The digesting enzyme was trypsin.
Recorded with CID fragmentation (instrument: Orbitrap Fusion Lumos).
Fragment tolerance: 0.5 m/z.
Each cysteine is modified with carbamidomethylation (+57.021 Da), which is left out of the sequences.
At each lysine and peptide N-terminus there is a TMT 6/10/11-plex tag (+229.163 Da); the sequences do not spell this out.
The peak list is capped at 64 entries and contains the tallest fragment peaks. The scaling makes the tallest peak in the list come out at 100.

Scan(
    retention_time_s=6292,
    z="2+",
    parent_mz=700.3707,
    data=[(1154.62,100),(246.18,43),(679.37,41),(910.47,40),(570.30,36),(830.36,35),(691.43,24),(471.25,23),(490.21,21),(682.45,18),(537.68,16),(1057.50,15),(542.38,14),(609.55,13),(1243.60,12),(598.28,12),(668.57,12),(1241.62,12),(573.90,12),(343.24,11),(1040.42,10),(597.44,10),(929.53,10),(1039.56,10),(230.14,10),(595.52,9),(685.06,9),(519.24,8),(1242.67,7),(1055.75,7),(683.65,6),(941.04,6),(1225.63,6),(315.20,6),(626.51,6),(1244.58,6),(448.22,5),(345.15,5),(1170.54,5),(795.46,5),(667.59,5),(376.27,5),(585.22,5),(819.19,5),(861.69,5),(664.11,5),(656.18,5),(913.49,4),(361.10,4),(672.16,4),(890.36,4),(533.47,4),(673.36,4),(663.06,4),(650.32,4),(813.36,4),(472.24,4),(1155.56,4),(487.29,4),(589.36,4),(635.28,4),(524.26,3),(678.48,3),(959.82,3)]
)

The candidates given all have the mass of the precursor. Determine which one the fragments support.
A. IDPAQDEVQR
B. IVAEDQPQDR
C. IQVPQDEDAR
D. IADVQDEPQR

The peptide is IQVPQDEDAR (C). b and y ions that find a matching peak: 5 for A, 3 for B, 15 for C and 3 for D.

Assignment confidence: confident, 99%
What each peak is: 246.18 [y2], 361.10 [y3], 490.21 [y4], 830.36 [y7], 929.53 [y8], 1057.50 [y9], 343.24 [b1], 471.25 [b2], 570.30 [b3], 795.46 [b5], 910.47 [b6], 1039.56 [b7], 1154.62 [b8], 1225.63 [b9], 813.36 [y7-NH3], 1040.42 [y9-NH3], 650.32 [b4-NH3], 315.20 [a1], 542.38 [a3], 691.43 [parent-H2O 2+], 1155.56 [b8 iso1]